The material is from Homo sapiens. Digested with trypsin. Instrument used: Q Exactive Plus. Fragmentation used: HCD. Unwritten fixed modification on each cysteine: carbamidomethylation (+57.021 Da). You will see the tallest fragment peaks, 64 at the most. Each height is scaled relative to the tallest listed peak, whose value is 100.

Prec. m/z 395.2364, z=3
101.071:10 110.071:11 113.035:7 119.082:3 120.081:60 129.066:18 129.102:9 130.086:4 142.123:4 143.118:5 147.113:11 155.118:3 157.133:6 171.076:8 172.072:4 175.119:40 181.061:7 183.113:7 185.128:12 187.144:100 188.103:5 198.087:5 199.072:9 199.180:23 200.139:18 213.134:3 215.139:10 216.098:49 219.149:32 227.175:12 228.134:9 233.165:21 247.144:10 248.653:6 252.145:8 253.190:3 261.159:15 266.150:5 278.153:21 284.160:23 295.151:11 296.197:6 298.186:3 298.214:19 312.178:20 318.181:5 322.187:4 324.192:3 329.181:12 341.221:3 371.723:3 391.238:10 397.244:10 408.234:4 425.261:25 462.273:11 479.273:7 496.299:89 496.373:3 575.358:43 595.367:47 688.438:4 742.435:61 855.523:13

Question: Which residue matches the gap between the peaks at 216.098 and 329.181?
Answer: Delta = 113.083; match: leucine or isoleucine (L/I) (residue mass 113.084).

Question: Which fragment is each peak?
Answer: {"175.119": "y(1) +R", "312.178": "y(2) +H", "425.261": "y(3) +I", "213.134": "y(3)²⁺", "496.299": "y(4) +A", "248.653": "y(4)²⁺", "595.367": "y(5) +V", "298.186": "y(5)²⁺", "742.435": "y(6) +F", "371.723": "y(6)²⁺", "855.523": "y(7) +I", "216.098": "b(2) +TN", "329.181": "b(3) +I", "295.151": "y(2)-NH3", "408.234": "y(3)-NH3", "479.273": "y(4)-NH3", "198.087": "b(2)-H2O", "199.072": "b(2)-NH3", "188.103": "a(2)", "157.133": "int AI-CO", "185.128": "int AI", "199.180": "int II-CO", "200.139": "int NI-CO", "219.149": "int FV-CO", "227.175": "int II", "228.134": "int NI", "233.165": "int IF-CO", "247.144": "int FV", "261.159": "int IF", "318.181": "int FVA", "322.187": "int AIH", "341.221": "int NII", "110.071": "immonium H", "120.081": "immonium F"}

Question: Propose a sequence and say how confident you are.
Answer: TNIIFVAIHR, 0.99

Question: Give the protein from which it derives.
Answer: Metalloreductase STEAP2 (STEAP2, Q8NFT2), residues 86 to 95.